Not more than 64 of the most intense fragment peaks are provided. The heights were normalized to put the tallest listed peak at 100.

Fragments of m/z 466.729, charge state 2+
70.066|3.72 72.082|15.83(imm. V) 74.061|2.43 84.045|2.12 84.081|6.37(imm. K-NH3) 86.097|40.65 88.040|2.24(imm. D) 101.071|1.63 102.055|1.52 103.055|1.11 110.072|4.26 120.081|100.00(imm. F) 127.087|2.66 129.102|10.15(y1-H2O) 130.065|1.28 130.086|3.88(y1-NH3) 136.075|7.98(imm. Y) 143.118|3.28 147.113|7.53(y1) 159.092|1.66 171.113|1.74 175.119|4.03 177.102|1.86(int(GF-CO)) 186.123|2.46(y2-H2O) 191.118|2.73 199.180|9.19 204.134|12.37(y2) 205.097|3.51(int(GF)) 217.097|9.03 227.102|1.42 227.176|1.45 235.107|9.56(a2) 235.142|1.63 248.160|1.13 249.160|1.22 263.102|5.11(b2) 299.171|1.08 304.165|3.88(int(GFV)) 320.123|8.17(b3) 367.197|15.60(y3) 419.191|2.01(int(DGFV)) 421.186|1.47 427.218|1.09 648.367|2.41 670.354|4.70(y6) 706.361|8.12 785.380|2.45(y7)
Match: FDGFVYGK
Reliability: confident, 99%
Mods: none; Molecular formula: C46H61N9O12; Monoisotopic mass: 931.4440 Da; Backbone bonds with an ion: 6 of 7; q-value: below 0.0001; Residues whose order the peaks leave open: F4-V5

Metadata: Sample species: Glycine max. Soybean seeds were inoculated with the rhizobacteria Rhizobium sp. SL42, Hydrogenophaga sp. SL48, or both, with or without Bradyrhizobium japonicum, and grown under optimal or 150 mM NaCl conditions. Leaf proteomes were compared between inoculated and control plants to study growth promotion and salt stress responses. Conditions of this sample: material: leaf; setting: growth chamber, vermiculite; time: 28 days after planting. The digestion used trypsin. The peptides were measured on Q Exactive HF.